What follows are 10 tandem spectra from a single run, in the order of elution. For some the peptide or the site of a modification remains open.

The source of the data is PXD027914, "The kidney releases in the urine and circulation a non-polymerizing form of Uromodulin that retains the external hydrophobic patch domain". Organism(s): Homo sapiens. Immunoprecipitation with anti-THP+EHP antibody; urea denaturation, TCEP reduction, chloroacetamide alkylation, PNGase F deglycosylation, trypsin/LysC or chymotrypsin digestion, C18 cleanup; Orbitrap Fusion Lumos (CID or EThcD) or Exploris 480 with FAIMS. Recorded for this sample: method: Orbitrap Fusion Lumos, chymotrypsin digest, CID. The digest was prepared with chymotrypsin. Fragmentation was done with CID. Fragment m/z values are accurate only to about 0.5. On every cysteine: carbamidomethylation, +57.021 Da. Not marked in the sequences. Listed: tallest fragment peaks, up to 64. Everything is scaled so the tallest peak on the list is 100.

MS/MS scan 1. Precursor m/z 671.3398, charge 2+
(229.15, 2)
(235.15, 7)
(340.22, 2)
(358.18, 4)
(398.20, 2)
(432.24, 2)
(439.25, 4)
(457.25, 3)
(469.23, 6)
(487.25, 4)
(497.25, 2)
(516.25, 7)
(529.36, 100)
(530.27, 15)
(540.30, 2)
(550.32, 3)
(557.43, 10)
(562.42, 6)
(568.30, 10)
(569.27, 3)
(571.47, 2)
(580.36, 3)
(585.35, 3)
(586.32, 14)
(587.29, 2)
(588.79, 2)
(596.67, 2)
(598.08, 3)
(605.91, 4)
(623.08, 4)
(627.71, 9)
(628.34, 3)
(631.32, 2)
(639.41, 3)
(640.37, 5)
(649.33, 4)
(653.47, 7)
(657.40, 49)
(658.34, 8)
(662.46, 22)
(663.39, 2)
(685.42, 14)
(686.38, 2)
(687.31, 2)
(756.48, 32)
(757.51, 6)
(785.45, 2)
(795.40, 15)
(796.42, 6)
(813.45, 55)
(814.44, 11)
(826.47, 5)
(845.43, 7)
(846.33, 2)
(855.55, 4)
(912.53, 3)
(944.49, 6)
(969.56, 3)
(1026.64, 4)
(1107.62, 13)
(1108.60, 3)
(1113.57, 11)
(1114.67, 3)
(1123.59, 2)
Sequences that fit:
#1 PHYVTLDGHRF [90%]
Mods: none
Error: +1.8 ppm
Bonds covered: 5 of 10
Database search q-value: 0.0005
Specificity: one end was not made by the enzyme
Marked peaks: {"b2": 235.15, "b3": 398.20, "a4": 469.23, "b4": 497.25, "y4": 516.25, "b5-H2O": 580.36, "y5": 631.32, "prec-H2O++": 662.46, "b7": 826.47, "y7": 845.43, "y7 13C": 846.33, "y8": 944.49, "y9": 1107.62, "y9 13C": 1108.60}

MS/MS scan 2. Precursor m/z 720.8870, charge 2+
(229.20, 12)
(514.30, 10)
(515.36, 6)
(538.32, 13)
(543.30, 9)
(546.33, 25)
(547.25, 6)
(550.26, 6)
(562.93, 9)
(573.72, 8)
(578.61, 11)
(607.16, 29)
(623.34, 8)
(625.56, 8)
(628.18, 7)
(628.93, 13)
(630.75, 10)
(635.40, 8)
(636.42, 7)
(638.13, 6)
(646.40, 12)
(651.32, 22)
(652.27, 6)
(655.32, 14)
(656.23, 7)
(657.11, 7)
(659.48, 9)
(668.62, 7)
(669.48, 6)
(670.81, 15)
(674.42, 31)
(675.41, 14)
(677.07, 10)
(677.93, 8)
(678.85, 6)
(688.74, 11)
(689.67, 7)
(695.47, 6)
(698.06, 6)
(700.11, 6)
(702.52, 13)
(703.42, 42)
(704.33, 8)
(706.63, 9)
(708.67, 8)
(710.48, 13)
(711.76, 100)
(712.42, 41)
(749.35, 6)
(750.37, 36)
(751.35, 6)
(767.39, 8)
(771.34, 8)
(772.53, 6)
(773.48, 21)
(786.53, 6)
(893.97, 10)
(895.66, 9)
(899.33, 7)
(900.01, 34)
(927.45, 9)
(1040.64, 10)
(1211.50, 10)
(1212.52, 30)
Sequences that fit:
#1 QQSGPGLVKPSQ[+0.9840]TL [85%]
Mods: deamidation on Q12
Error: -1.8 ppm
Bonds covered: 5 of 13
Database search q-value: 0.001
Marked peaks: {"a2": 229.20, "b6-NH3": 538.32, "y5": 546.33, "y5 13C": 547.25, "b7-NH3": 651.32, "b7-NH3 13C": 652.27, "y13++": 657.11, "b7": 668.62, "y6": 674.42, "y6 13C": 675.41, "prec-H2O++": 711.76, "b8-H2O": 749.35, "b8-NH3": 750.37, "b8-NH3 13C": 751.35, "b8": 767.39, "y7": 773.48, "b9": 895.66, "y10": 1040.64}

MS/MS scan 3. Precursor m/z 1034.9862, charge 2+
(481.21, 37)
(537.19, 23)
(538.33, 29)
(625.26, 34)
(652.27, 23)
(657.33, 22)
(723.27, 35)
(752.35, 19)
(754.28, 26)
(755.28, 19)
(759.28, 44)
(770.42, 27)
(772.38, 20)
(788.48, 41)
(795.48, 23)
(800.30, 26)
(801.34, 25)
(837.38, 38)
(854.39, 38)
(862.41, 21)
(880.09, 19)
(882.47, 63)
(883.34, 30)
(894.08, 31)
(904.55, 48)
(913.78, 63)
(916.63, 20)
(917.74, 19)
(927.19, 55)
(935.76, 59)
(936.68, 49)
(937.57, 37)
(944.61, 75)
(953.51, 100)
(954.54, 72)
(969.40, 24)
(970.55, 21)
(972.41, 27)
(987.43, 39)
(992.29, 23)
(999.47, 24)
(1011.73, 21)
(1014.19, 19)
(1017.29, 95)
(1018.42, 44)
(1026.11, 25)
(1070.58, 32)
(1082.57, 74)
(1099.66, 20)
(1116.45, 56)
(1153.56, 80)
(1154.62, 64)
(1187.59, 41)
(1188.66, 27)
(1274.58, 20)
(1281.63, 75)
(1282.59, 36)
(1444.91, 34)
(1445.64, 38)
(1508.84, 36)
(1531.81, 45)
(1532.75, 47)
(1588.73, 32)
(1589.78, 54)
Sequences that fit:
#1 SGVTTDQVQAEAKESGPTTY [99%]
Mods: none
Error: -0.9 ppm
Bonds covered: 12 of 19
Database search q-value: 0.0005
Specificity: one end was not made by the enzyme
Marked peaks: {"y4": 481.21, "y5": 538.33, "y6": 625.26, "y7": 754.28, "b8-H2O": 770.42, "b8": 788.48, "y8": 882.47, "y8 13C": 883.34, "b18++": 894.08, "b9": 916.63, "b19++": 944.61, "y9": 953.51, "y9 13C": 954.54, "b10": 987.43, "prec-H2O++": 1026.11, "y10": 1082.57, "b11": 1116.45, "y11": 1153.56, "y11 13C": 1154.62, "b12": 1187.59, "b12 13C": 1188.66, "y12": 1281.63, "y12 13C": 1282.59, "y14": 1508.84, "b15": 1531.81, "b15 13C": 1532.75, "b16": 1588.73}

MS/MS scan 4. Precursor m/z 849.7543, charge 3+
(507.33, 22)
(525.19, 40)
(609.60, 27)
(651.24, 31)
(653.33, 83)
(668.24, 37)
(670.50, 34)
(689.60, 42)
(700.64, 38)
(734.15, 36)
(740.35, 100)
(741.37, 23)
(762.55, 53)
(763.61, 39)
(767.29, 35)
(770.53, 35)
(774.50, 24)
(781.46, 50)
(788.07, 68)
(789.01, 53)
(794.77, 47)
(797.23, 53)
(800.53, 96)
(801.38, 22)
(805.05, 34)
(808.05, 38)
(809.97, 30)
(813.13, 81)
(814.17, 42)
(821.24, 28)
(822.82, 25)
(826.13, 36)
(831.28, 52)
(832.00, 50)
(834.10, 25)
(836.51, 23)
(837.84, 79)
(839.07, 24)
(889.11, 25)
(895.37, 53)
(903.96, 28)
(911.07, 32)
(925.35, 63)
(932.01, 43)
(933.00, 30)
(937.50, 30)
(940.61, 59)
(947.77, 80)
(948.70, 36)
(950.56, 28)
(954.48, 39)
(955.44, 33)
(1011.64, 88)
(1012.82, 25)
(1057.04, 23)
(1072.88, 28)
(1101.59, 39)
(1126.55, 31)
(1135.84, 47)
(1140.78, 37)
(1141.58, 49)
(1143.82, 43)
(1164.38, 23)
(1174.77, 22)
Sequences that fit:
#1 TCTAAYPESKTPLTATLSKSGNTF selected as M+1 [90%]
Mods: only the fixed ones
Bonds covered: 8 of 23
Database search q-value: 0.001
Marked peaks: {"y5-H2O": 507.33, "y5": 525.19, "y6": 653.33, "b6": 668.24, "y7": 740.35, "y7 13C": 741.37, "y15-H2O++": 774.50, "b15++": 797.23, "y8-NH3": 836.51, "b17++": 903.96, "b18++": 947.77, "y9": 954.48, "b19++": 1011.64, "y20++": 1057.04, "y11": 1126.55, "b22++": 1140.78}

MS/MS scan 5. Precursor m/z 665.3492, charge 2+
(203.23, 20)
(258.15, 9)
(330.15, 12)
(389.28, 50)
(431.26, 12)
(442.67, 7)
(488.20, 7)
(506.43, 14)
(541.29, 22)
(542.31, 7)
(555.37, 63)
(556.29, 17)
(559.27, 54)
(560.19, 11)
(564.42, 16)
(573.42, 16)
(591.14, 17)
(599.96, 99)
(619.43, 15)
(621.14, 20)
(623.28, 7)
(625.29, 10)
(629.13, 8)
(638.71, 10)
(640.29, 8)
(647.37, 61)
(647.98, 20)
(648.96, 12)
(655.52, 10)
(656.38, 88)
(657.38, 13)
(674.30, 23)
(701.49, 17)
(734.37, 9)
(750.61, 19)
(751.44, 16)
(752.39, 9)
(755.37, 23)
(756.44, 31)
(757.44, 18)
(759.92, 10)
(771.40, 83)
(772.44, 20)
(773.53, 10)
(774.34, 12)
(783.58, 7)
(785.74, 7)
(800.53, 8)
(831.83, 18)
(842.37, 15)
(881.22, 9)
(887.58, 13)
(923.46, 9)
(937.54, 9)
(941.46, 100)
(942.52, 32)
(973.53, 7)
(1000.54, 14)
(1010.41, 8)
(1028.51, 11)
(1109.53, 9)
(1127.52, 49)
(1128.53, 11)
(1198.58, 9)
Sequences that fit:
#1 SELTQDPAVSVAL [99%]
Mods: none
Error: +1.1 ppm
Bonds covered: 9 of 12
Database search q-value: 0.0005
Specificity: one end was not made by the enzyme
Marked peaks: {"y2": 203.23, "b3": 330.15, "y4": 389.28, "b4": 431.26, "y5": 488.20, "b5-H2O or y6-H2O": 541.29, "b5 or y6": 559.27, "b6": 674.30, "y8": 771.40, "y8 13C": 772.44, "b8": 842.37, "b9-H2O": 923.46, "b9": 941.46, "b9 13C": 942.52, "y10": 1000.54, "b10-H2O": 1010.41, "b10": 1028.51, "b11-H2O": 1109.53, "b11": 1127.52, "b11 13C": 1128.53, "b12": 1198.58}

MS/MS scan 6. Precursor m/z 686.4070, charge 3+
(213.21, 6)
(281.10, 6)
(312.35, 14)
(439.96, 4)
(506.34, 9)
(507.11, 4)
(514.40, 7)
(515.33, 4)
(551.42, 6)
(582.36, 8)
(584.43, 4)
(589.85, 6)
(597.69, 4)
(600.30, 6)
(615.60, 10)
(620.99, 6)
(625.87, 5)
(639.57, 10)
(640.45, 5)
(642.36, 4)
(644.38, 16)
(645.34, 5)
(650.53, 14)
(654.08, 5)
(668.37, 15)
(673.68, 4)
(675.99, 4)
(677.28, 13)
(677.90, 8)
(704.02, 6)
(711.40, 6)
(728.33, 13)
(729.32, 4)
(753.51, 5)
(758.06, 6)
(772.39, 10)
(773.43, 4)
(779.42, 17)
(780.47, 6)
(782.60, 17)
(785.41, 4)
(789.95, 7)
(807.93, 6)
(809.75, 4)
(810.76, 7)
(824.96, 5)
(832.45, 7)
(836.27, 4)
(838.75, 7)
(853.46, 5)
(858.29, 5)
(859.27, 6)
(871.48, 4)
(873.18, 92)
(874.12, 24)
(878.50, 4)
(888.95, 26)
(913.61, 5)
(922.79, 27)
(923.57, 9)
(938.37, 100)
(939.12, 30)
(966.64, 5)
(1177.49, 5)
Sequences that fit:
#1 VIVPLKTGLQEVEVKAAVY selected as M+1 [98%]
Mods: none
Bonds covered: 7 of 18
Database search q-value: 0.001
Marked peaks: {"b2": 213.21, "y2": 281.10, "b3": 312.35, "y5": 551.42, "y17+++": 615.60, "b12++": 639.57, "y12-H2O++": 644.38, "y6 or b6": 650.53, "b14++": 753.51, "y7": 779.42, "y7 13C": 780.47, "y16++": 873.18, "y8": 878.50, "b17++": 888.95, "y17++": 922.79, "b18++": 938.37}

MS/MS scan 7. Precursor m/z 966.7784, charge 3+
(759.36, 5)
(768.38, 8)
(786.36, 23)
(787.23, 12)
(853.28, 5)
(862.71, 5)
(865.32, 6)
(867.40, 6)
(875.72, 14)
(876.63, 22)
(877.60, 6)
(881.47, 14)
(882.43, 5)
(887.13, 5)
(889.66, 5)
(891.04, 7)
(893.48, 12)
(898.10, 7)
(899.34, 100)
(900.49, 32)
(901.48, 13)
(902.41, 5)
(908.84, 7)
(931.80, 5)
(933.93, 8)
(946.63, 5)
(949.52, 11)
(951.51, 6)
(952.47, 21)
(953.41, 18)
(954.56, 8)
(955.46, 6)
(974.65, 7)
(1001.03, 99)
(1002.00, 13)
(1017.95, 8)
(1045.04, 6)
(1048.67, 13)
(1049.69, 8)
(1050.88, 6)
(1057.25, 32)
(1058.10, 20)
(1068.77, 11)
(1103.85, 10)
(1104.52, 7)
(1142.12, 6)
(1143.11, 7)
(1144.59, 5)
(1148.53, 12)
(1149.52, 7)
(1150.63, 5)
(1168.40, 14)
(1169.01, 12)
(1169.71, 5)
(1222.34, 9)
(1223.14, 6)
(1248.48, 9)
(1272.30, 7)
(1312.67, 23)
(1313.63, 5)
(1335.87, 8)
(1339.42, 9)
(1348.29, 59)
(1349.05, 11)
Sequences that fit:
#1 GLGEVCGLLPSGQHGCQPVSTAECQAW [90%]
Mods: only the fixed ones
Error: +8.2 ppm
Bonds covered: 10 of 26
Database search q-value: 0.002
Specificity: one end was not made by the enzyme
Marked peaks: {"b8-H2O": 768.38, "b8": 786.36, "b8 13C": 787.23, "y7": 865.32, "b9-H2O": 881.47, "b9-H2O 13C": 882.43, "b9": 899.34, "b9 13C": 900.49, "y8": 952.47, "b20++": 1017.95, "y19++": 1057.25, "b22++": 1103.85, "y21++": 1142.12, "y10": 1148.53, "y10 13C": 1149.52, "b23++": 1168.40, "y22++": 1222.34, "b24++": 1248.48}

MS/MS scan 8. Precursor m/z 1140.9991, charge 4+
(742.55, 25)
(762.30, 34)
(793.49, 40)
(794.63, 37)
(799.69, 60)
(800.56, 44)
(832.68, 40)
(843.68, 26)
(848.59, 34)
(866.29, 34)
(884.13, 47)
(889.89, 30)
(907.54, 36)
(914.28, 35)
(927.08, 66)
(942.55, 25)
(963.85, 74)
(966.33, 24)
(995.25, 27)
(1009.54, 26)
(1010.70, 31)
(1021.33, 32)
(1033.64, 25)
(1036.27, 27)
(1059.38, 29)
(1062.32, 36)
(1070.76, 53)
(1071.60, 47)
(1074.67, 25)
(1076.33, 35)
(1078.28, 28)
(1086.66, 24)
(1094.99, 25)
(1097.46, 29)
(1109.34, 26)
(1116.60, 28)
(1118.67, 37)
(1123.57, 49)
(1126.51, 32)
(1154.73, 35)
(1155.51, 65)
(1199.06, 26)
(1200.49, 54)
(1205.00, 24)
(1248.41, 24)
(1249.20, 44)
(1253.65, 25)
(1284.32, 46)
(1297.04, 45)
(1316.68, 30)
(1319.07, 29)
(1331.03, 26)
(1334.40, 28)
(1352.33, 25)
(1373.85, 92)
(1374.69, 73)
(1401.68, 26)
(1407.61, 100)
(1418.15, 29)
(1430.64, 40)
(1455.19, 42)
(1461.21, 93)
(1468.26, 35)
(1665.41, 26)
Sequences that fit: unknown

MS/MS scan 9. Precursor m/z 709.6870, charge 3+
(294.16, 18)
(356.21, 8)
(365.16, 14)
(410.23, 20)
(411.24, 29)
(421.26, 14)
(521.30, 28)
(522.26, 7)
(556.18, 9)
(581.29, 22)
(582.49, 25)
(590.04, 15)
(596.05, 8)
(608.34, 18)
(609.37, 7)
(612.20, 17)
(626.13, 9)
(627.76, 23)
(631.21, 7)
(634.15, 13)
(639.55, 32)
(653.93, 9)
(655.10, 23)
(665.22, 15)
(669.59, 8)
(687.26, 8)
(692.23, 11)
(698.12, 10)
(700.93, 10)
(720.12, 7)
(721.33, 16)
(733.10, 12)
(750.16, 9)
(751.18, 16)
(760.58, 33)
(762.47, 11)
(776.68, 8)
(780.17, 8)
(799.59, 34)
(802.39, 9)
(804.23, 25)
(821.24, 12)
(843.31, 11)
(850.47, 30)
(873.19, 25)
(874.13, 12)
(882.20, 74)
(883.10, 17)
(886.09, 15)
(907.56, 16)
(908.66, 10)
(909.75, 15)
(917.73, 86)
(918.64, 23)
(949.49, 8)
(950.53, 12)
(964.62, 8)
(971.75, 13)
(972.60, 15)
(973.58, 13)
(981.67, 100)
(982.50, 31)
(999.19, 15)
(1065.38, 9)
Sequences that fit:
#1 NAESN[+0.9840]GSYLQLVEISRAQF [65%]
#2 N[+0.9840]AESNGSYLQLVEISRAQF [10%]
#3 NAESNGSYLQ[+0.9840]LVEISRAQF [10%]
The fragments leave the site open.
Marked peaks for the first candidate: {"y2": 294.16, "y3": 365.16, "y4": 521.30, "y4 13C": 522.26, "b6-H2O": 556.18, "b11++": 590.04, "y10++": 596.05, "y5": 608.34, "y5 13C": 609.37, "b12++": 639.55, "y6": 721.33, "b14++": 760.58, "y7": 850.47, "b16++": 882.20, "b17++": 917.73, "y8": 949.49, "y17++": 971.75, "b18-H2O++": 972.60, "b18++": 981.67, "b10": 1065.38}

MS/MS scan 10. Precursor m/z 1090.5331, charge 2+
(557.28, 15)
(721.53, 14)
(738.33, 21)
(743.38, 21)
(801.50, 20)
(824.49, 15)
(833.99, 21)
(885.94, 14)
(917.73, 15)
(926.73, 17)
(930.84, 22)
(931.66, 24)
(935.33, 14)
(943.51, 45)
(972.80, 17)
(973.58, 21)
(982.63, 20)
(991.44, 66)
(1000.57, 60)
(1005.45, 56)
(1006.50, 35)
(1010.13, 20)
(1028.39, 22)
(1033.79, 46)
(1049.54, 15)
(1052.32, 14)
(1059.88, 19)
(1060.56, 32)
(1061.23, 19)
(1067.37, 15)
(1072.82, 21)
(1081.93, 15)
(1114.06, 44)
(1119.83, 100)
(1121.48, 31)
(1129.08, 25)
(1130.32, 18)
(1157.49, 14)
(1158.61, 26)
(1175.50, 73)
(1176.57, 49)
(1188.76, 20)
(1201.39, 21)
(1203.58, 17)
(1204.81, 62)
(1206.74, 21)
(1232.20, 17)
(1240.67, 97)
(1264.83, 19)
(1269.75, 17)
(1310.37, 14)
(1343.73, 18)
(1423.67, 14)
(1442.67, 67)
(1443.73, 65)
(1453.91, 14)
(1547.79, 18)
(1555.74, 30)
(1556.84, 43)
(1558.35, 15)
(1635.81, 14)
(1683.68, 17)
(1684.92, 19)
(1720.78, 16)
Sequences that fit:
#1 N[+0.9840]SGSLSSGVHTFPAVLQSDLY [80%]
Marked peaks: {"y6": 738.33, "b18++": 885.94, "y17++": 917.73, "b19++": 943.51, "y9": 1005.45, "y9 13C": 1006.50, "b11": 1028.39, "b12-H2O": 1157.49, "b12": 1175.50, "b12 13C": 1176.57, "b14": 1343.73, "b15": 1442.67, "b15 13C": 1443.73, "b16": 1555.74, "b17": 1683.68, "y16": 1720.78}